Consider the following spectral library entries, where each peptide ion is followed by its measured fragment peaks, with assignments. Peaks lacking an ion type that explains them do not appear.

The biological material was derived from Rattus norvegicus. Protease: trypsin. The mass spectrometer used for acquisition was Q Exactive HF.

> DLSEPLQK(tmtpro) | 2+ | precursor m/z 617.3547
183.149   23 internal-PL-CO, 199.071   5 internal-SE-H2O, 201.123   34 a2+, 211.144   12 internal-PL, 217.082   6 internal-SE, 229.118   17 b2+,
298.140   18 b3-H2O+, 305.214   10 intact tag, 314.135   4 internal-SEP, 316.150   8 b3+, 339.203   8 internal-PLQ, 427.182   5 b4-H2O+,
451.320   55 y1+, 561.369   8 y2-H2O+, 562.352   20 y2-NH3+, 579.379   47 y2+, 675.435   3 y3-NH3+, 692.463   24 y3+,
772.489   7 y4-NH3+, 789.516   100 y4+, 1005.591   3 y6+
Confidence: 99%

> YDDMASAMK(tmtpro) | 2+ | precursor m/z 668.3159
136.076   72 imm(Y), 159.077   3 internal-AS, 175.090   4 internal-MA-CO, 203.085   4 internal-MA, 219.080   11 internal-DM-CO, 231.061   4 internal-DD,
247.075   12 internal-DM, 251.103   10 a2+, 279.098   21 b2+, 305.215   7 intact tag, 318.112   6 internal-DMA, 362.102   13 internal-DDM,
376.114   3 b3-H2O+, 394.125   100 b3+, 433.139   7 internal-DDMA, 451.320   58 y1+, 525.165   2 b4+, 582.361   64 y2+,
653.398   42 y3+, 722.419   5 y4-H2O+, 740.430   79 y4+, 793.457   5 y5-H2O+, 811.467   41 y5+, 942.508   5 y6+,
1057.536   3 y7+
Confidence: 99%

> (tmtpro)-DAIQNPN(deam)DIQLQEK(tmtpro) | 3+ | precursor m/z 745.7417
242.150   13 internal-IQ, 305.215   17 intact tag, 328.114   39 internal-PN(deam)D, 420.242   17 b1+, 441.199   12 internal-PN(deam)DI, 451.320   100 y1+,
491.279   34 b2+, 569.257   20 internal-PN(deam)DIQ, 576.368   10 a3+, 580.364   44 y2+, 604.363   50 b3+, 691.396   17 y3-NH3+,
708.422   44 y3+, 732.423   61 b4+, 818.471   13 a5+, 821.506   39 y4+, 829.438   10 b5-NH3+, 846.464   97 b5+,
931.553   8 y5-H2O+, 932.539   9 y5-NH3+, 949.566   16 y5+, 1156.544   7 b8-NH3+, 1173.572   19 b8+, 1286.654   7 b9+,
1372.730   7 y9-NH3+, 1389.756   25 y9+, 1744.929   13 y12+
Confidence: 90%

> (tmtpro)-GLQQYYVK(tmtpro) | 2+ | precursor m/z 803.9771
136.076   12 imm(Y), 305.215   25 intact tag, 362.236   9 b1+, 451.320   100 y1+, 475.321   9 b2+, 550.389   12 y2+,
603.379   14 b3+, 713.454   12 y3+, 731.438   19 b4+, 876.518   6 y4+, 877.521   6 y4+ 13C, 894.501   8 b5+,
895.506   9 b5+ 13C, 1004.578   5 y5+, 1029.570   5 a6+, 1057.565   20 b6+, 1156.635   14 b7+
Confidence: 99%